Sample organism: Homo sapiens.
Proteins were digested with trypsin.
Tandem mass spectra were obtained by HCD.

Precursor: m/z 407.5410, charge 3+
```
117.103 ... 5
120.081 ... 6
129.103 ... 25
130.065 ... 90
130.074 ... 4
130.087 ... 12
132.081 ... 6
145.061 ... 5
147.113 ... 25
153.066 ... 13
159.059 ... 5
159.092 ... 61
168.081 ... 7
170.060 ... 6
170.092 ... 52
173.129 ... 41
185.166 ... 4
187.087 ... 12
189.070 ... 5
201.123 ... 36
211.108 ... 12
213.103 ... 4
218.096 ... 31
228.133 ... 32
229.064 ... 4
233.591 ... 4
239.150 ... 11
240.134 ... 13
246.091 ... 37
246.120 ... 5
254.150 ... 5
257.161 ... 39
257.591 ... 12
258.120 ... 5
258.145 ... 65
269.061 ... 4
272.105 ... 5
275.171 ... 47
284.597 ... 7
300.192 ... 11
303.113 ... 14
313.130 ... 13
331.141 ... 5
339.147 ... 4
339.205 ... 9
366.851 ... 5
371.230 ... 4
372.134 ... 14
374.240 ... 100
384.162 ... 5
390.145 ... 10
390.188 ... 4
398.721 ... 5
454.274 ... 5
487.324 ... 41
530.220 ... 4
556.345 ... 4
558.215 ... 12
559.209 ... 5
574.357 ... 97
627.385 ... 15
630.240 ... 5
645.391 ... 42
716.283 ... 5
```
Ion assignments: 129.103: y1-H2O, 130.087: y1-NH3, 145.061: int. GS, 147.113: y1, 159.092: W immonium, 173.129: int. SL-CO, 189.070: int. MG, 201.123: int. SL, 218.096: a2, 228.133: int. VQ, 229.064: b2-NH3, 246.091: b2, 257.161: y2-H2O, 258.145: y2-NH3, 275.171: y2, 300.192: int. SLV, 303.113: b3, 313.130: int. GSW-H2O, 331.141: int. GSW, 371.230: int. ASLV, 372.134: b4-H2O, 374.240: y3, 390.145: b4, 487.324: y4, 556.345: y5-H2O, 558.215: b5-H2O, 574.357: y5, 627.385: y6-H2O, 630.240: b6-NH3, 645.391: y6, 716.283: b7-H2O
Candidate: NMGSWASLVQK (confidence 99%)
Modifications: none
Chemical formula: C53H85N15O16S
Theoretical neutral mass: 1219.6019 Da
Matched intensity: 72%
Protein match: Bromodomain-containing protein 4 (BRD4, O60885)
Location: 1198-1208
Protein's organism: Homo sapiens
Observed mass: 1219.601 Da
Stretches of unproven order: N1-M2